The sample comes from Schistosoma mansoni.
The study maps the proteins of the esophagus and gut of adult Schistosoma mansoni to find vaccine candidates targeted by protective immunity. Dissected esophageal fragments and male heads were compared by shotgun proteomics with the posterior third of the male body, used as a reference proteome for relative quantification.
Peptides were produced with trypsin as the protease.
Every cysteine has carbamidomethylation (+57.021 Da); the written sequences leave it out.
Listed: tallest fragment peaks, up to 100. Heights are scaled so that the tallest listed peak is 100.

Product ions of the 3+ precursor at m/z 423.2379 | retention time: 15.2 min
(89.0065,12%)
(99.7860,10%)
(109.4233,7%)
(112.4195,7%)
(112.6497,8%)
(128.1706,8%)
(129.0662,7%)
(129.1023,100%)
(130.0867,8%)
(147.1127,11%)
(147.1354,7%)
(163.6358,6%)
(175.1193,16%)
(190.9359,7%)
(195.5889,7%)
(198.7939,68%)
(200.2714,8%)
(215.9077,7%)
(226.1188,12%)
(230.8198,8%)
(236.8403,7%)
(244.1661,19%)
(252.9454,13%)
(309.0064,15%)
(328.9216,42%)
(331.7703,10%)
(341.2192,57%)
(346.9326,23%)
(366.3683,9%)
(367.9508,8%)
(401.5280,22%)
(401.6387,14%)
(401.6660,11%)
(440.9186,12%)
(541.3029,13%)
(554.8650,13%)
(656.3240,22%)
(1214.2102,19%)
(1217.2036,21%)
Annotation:
129.1023: y1-H2O
130.0867: y1-NH3
147.1127: y1
244.1661: y2
341.2192: y3
541.3029: y5
656.3240: y6
Best hit: KAANKVDEAPPK, strong
Calculated mass: 1266.6932 Da
Share of listed intensity explained: 34%
Bond coverage: 5 of 11
Observed mass: 1266.692 Da